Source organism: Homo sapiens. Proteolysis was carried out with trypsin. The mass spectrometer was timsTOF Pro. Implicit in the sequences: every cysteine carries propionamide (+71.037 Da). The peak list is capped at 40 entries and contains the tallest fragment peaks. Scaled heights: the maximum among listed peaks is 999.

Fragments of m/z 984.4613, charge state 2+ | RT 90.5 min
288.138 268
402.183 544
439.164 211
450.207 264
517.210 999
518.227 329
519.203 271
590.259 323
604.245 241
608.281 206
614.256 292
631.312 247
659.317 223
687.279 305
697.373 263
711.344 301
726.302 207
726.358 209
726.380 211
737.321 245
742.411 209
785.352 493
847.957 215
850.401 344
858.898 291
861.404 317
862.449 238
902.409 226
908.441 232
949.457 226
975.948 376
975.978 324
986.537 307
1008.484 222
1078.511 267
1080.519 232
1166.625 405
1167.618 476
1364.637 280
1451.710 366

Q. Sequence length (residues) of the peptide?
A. 16 residues.

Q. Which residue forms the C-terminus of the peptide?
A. Residue: lysine (K).

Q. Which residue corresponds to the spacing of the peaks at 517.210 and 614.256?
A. The residue matching the gap of 97.046 is proline (P), residue mass 97.053.

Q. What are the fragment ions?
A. 608.281 y5 | 737.321 y6 +E | 850.401 y7 +L | 949.457 y8 +V | 1078.511 y9 +E | 1451.710 y12 +PYL | 726.358 y12++ | 288.138 b2 +CI | 402.183 b3 +N | 517.210 b4 +D | 614.256 b5 +P | 590.259 y5-H2O | 975.948 prec-NH3++

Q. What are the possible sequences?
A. CINDPYLEVLETMDNK
Estimated confidence: 99%

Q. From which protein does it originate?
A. H(+)/Cl(-) exchange transporter 6 (CLCN6, P51797), residues 56 to 71.